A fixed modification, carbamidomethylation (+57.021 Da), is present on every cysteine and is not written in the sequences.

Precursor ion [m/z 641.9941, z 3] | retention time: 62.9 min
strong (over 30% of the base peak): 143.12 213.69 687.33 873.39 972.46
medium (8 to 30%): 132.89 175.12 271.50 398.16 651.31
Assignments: 175.12: y1, 687.33: y6, 873.39: y8, 972.46: y9, 143.12: a2, 398.16: int(PDGQ)
Call: GIPDGQASIIVADGNFHGR [0.60]
Neutral mass: 1922.960 Da

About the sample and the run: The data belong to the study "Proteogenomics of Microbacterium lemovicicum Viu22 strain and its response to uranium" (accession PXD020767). The sample was sourced from Microbacterium sp. LEw-1055. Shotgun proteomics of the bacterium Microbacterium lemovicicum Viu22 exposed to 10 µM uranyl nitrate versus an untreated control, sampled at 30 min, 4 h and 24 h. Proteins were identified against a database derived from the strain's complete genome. Conditions of this sample: strain: Viu22. Digestion of the proteins employed trypsin. The instrument was Q Exactive HF.